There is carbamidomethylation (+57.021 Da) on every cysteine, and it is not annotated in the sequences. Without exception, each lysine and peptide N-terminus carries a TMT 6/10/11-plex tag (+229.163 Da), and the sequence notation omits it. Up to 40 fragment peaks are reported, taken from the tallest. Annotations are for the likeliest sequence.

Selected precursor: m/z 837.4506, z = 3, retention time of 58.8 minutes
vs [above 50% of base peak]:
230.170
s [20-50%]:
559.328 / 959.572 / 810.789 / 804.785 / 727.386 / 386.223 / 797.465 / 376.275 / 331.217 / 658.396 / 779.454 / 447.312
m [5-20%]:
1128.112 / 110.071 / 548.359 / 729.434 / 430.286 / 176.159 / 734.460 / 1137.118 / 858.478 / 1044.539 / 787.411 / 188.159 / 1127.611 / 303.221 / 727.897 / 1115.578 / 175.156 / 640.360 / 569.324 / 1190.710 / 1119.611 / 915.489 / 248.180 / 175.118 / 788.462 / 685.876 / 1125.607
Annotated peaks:
230.170 whole tag
303.221 a1
331.217 b1
376.275 y1
430.286 b2
447.312 y2
548.359 y3
559.328 b3
658.396 b4
685.876 b11^2
729.434 b5
734.460 y5
804.785 precursor-H3PO4^3
858.478 b6
915.489 b7
959.572 y7
1044.539 b8
1115.578 b9
Proposed peptide: TVEVAEGEAVRT[+79.9663]PQSVTAK
Conf.: 0.99
PTMs: phosphorylation on T12
Molecular formula: C99[13C]8H183N26[15N]2O38P
Intensity explained: 56%
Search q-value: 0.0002
Taxon: Homo sapiens
Stretches of unproven order: V10-R11, P13-Q14, S15-V16

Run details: Origin (species): Homo sapiens. Sample details: material: biliary tract cancer cells; strain: KKU-100; time: 30 min; extract: Fe(III)-IMAC phosphopeptide enrichment. Proteolytic enzyme: trypsin. The spectra were recorded on Q Exactive.